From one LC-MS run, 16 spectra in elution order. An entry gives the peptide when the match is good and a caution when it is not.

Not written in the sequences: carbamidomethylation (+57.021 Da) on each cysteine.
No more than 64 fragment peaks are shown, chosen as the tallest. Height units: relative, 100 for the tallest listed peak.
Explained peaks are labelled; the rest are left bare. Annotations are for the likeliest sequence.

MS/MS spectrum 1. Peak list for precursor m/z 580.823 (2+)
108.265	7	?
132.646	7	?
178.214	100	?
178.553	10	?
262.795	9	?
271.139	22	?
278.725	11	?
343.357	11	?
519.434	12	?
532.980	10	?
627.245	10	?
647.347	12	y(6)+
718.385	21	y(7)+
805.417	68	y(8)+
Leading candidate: LK[GG]SAASLNSR
Confidence: high, 90%
Alternatives: none in contention
Monoisotopic mass: 1159.6309 Da
Cleavages seen: 3 of 9
Residues the ladder does not order: L1-K2, A5-R10

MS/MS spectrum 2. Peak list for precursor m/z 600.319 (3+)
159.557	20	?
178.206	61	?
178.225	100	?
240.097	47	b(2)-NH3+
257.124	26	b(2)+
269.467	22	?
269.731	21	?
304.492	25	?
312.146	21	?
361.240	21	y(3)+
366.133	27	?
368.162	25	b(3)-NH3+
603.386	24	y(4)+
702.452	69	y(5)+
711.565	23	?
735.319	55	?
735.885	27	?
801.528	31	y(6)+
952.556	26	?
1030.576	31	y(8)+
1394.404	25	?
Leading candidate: QQQQQQNDVVK[GG]LTK
Confidence: high, 90%
Alternatives: none in contention
Monoisotopic mass: 1797.9333 Da
Cleavages seen: 6 of 13
Residues the ladder does not order: N7-D8, L12-K14

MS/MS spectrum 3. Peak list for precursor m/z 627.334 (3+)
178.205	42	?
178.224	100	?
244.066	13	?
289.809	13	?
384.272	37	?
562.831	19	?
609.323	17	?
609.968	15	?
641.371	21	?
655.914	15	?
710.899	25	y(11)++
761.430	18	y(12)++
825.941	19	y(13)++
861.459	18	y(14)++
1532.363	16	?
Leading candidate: ASAETPRPQPVDK[GG]LEK
Confidence: moderate, 75%
Alternatives: ASAETPRPQPVDKLEK[GG] (very low, 15%)
The fragments leave the site open.

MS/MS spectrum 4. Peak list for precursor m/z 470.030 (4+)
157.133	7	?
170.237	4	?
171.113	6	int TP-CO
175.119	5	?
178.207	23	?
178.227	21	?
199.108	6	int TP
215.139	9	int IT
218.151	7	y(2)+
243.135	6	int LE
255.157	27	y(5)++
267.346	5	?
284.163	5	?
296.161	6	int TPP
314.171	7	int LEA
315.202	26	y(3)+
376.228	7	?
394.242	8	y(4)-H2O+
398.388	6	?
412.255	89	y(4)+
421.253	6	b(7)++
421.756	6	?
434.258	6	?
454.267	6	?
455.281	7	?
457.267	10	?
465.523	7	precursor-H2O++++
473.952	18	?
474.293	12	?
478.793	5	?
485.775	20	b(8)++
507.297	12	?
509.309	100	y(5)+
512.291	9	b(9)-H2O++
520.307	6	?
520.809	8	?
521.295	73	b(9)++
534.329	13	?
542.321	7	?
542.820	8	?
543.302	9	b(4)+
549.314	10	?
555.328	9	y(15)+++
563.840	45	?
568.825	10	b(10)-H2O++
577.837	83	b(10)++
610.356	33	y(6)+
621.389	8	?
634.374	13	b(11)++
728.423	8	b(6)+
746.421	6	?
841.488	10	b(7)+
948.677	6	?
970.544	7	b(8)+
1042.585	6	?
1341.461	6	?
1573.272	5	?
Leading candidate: RGSK[GG]GKLEAIITPPPAK
Confidence: high, 85%
Alternatives: RGSKGK[GG]LEAIITPPPAK (very low, 15%)
The fragments leave the site open.
Monoisotopic mass: 1876.0894 Da
Cleavages seen: 12 of 16
Residues the ladder does not order: R1-G2, S3-K4, G5-K6, A16-K17

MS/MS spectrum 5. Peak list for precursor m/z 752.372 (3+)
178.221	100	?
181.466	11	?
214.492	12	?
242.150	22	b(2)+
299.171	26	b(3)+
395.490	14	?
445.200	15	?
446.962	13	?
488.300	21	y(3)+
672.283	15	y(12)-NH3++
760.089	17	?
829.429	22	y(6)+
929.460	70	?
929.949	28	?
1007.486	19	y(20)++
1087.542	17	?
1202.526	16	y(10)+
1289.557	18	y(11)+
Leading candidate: LQGVGALGQAASDNSGPEDAK[GG]R
Confidence: high, 90%
Alternatives: none in contention
Monoisotopic mass: 2254.0938 Da
Cleavages seen: 6 of 21
Residues the ladder does not order: L1-Q2, V4-A11, D13-G16, P17-D19, A20-R22

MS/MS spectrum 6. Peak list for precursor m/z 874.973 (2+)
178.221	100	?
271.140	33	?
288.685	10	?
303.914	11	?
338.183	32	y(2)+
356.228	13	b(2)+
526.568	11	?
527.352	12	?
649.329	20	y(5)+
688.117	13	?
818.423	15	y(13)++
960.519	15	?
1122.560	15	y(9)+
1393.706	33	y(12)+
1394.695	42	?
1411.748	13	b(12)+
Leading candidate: IK[GG]ATVMDVKPVDYR
Confidence: high, 90%
Alternatives: none in contention
Monoisotopic mass: 1747.9291 Da
Cleavages seen: 5 of 13
Residues the ladder does not order: A3-V5, M6-K9, P10-D12, Y13-R14

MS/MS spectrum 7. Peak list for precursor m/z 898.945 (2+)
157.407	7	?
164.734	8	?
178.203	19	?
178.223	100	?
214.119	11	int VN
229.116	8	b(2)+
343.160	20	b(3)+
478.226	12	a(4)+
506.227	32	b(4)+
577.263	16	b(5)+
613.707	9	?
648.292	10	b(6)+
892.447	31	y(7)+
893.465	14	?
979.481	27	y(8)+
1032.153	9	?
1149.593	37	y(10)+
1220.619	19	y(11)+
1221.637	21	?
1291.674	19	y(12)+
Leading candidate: [Acetyl]-SVNYAAGLSPYADK[GG]GK
Confidence: high, 90%
Alternatives: none in contention
Monoisotopic mass: 1795.8741 Da
Cleavages seen: 7 of 15
Residues the ladder does not order: S1-V2, G7-L8, P10-K16

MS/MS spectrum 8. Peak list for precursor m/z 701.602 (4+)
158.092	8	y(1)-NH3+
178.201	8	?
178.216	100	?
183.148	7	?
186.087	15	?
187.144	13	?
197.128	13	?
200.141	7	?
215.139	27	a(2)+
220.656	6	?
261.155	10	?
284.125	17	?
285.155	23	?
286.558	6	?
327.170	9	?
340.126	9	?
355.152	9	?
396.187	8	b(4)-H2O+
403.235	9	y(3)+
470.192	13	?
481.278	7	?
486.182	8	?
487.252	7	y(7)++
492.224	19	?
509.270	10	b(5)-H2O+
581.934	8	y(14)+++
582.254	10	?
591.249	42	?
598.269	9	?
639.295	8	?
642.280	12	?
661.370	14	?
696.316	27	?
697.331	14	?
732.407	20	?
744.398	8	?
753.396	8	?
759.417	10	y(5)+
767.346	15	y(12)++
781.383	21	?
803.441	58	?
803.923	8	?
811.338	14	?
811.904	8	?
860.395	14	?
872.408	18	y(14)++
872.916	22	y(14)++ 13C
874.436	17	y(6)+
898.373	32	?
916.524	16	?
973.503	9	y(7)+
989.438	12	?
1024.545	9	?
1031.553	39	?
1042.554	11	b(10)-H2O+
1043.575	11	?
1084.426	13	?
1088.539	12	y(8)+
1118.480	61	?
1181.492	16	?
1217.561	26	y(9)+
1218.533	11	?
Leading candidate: EIGNLLHPSVPISNDEDVDNK[GG]VER
Confidence: high, 90%
Alternatives: none in contention
Monoisotopic mass: 2802.3784 Da
Cleavages seen: 8 of 23
Residues the ladder does not order: E1-V10, P11-I12, S13-D15, N20-K21, V22-R24

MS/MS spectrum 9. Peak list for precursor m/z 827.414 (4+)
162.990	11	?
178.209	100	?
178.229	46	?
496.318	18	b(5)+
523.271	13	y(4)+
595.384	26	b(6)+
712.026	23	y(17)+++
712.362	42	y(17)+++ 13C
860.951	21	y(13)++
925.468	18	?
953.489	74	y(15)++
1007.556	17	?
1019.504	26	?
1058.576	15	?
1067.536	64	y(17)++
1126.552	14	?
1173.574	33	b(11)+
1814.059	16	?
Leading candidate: TPALIVYGDQDPMGQTSFEHLK[GG]QLPNHR
Confidence: low, 60%
Alternatives: none in contention

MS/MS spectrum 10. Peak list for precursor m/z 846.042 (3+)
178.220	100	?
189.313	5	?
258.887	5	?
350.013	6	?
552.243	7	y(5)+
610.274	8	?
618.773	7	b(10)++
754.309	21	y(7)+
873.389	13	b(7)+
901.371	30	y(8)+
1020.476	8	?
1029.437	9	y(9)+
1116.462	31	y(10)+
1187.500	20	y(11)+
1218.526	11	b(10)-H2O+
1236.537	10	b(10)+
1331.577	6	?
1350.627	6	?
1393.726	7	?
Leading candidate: IK[GG]SGEEDFESLASQFSDCSSAK
Confidence: high, 90%
Alternatives: none in contention
Monoisotopic mass: 2535.1071 Da
Cleavages seen: 8 of 21
Residues the ladder does not order: I1-D7, F8-S10, S16-D17, C18-K22

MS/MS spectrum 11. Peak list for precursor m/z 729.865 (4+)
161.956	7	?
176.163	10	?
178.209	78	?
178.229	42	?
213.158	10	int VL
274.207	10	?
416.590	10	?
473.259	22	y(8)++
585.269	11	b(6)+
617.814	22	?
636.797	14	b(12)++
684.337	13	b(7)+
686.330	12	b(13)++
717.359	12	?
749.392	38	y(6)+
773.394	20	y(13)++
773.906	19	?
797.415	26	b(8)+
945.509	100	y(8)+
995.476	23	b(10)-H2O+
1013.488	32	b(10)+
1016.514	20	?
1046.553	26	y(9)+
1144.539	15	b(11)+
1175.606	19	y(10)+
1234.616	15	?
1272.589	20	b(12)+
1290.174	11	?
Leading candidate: SSVSHSVLSEMQVIEQETPVSAK[GG]SSR
Confidence: high, 90%
Alternatives: none in contention
Monoisotopic mass: 2915.4295 Da
Cleavages seen: 11 of 25
Residues the ladder does not order: S1-S6, S9-E10, I14-Q16, P19-V20, S21-R26

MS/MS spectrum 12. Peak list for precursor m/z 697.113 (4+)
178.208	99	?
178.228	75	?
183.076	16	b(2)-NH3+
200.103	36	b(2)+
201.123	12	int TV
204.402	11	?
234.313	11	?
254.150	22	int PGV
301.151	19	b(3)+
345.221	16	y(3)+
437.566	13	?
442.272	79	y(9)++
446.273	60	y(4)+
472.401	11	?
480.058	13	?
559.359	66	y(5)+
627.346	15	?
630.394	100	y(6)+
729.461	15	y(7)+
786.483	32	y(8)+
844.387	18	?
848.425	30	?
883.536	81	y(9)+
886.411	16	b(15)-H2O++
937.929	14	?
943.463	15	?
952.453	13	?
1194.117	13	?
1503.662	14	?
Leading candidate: AQTVDTEIAK[GG]HCAYSLPGVALTLGR
Confidence: high, 90%
Alternatives: none in contention
Monoisotopic mass: 2784.4229 Da
Cleavages seen: 9 of 24
Residues the ladder does not order: A1-Q2, V4-L16, L23-R25

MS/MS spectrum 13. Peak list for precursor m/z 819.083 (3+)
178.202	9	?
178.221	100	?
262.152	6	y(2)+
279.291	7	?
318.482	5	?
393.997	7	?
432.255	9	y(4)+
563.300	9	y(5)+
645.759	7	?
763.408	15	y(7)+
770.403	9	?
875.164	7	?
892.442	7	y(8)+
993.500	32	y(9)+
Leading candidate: TTK[GG]ESLAQTSSTITESLMGISR
Confidence: high, 90%
Alternatives: none in contention
Monoisotopic mass: 2454.2272 Da
Cleavages seen: 6 of 21
Residues the ladder does not order: T1-I13, S16-L17, G19-I20, S21-R22

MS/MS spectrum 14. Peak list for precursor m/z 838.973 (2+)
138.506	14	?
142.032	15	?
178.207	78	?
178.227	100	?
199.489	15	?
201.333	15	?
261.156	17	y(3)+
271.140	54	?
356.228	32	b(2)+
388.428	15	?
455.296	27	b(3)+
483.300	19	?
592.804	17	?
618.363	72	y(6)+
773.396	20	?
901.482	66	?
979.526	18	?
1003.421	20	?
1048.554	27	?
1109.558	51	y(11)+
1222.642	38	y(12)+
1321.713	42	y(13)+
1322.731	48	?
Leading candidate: LK[GG]VLGTAFDPFLGGK
Confidence: high, 90%
Alternatives: none in contention
Monoisotopic mass: 1675.9297 Da
Cleavages seen: 5 of 14
Residues the ladder does not order: L1-K2, G5-D9, P10-L12, G13-K15

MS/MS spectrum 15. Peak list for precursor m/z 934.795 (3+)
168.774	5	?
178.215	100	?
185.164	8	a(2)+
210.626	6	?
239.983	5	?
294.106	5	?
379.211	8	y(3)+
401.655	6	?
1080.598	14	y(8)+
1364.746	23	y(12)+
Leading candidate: IVDDCGGAFTMGTIGGGIFQAIK[GG]GFR
Confidence: low, 60%
Alternatives: none in contention

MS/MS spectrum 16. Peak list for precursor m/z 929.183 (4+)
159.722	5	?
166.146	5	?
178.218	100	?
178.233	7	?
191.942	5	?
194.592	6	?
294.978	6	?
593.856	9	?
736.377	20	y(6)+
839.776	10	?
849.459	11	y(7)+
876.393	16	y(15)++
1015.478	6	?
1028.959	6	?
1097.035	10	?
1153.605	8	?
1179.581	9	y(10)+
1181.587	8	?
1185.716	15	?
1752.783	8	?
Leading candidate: LCK[GG]DGTWTTVLVDDMLPCDEAGCLLFSQAQR
Confidence: low, 60%
Alternatives: none in contention

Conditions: The material is from Homo sapiens. The sample: strain: HEK293T; material: cells; genotype: mysterin RZ finger mutant (H4509A) overexpression; extract: K-ε-GG ubiquitin remnant peptide enrichment. Proteins were subjected to digestion with trypsin. These are HCD spectra acquired on Orbitrap Fusion Lumos.